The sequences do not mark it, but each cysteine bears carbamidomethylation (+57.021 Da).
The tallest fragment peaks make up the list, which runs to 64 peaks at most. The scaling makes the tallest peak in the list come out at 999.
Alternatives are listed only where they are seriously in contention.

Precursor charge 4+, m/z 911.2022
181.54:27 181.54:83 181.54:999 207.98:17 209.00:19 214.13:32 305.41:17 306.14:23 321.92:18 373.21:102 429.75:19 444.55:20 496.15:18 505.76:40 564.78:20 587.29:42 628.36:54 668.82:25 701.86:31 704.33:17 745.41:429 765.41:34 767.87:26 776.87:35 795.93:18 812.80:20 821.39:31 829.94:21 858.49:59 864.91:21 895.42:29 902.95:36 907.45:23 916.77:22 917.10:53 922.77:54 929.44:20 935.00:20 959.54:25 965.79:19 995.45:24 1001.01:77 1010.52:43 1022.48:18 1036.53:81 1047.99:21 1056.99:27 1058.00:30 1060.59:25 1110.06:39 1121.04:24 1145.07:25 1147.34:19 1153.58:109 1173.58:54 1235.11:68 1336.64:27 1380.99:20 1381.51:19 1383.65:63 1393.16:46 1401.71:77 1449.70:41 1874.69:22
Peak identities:
745.41  y7
373.21  y7^2+
858.49  y8
429.75  y8^2+
959.54  y9
1060.59  y10
1401.71  y13
765.41  y14^2+
1001.01  y18^2+
1036.53  y19^2+
1110.06  y20^2+
1153.58  y21^2+
1235.11  y22^2+
214.13  b2
628.36  b5
1010.52  b9
505.76  b9^2+
1173.58  b10
587.29  b10^2+
1336.64  b11
668.82  b11^2+
821.39  b14^2+
864.91  b15^2+
1056.99  b18^2+
1121.04  b19^2+
1145.07  y21-NH3^2+
776.87  b13-H2O^2+
1047.99  b18-H2O^2+
1383.65  b24-H2O^2+
306.14  internal SFA
Leading candidate: RGW(+15.99)VLGPNNYYSFASQQQKPEDTTIPSTELAK
Match probability: 35%
Observed mass: 3640.780 Da

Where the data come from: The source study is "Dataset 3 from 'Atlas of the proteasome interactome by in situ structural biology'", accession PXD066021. Sample: Homo sapiens. The sample: strain: HCT116; material: cells; genotype: RPN11 biotin-TEV tagged knock-in; treatment: in situ SDA UV crosslinking. Proteins were subjected to digestion with trypsin. Spectra from Orbitrap Eclipse.